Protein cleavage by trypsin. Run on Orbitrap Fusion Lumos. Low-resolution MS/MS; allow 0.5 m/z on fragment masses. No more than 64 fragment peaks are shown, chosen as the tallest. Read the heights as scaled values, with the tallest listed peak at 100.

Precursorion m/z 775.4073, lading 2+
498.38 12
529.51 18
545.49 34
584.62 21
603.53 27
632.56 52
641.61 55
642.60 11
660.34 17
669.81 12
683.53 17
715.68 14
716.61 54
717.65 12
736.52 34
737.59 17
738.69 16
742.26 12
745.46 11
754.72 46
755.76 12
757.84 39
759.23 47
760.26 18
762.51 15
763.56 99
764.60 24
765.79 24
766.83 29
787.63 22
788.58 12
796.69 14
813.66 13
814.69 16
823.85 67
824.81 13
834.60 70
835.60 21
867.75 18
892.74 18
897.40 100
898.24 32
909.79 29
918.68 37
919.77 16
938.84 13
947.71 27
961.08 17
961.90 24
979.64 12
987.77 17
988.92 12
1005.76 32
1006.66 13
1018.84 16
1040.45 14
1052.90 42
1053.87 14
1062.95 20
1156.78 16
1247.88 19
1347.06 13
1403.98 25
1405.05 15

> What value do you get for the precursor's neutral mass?
Applying (m/z − 1.00728) × 2 yields 1548.800 Da.

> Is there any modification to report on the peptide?
Modifications to report: none.

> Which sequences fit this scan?
1. AIFEAAIAMSNQGVK (prob. 0.99)

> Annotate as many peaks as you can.
- y5, 545.49
- b6, 603.53
- y6, 632.56
- y13^2+, 683.53
- b7, 716.61
- b7 13C, 717.65
- y7, 763.56
- y7 13C, 764.60
- precursor-H2O^2+, 766.83
- b8, 787.63
- b8 13C, 788.58
- y8, 834.60
- y8 13C, 835.60
- b9, 918.68
- b9 13C, 919.77
- y9, 947.71
- b10-H2O, 987.77
- b10-H2O 13C, 988.92
- b10, 1005.76
- b10 13C, 1006.66
- y10, 1018.84
- b12, 1247.88
- b14, 1403.98
- b14 13C, 1405.05

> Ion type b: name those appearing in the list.
b6, b7, b8, b9, b10, b12 and b14.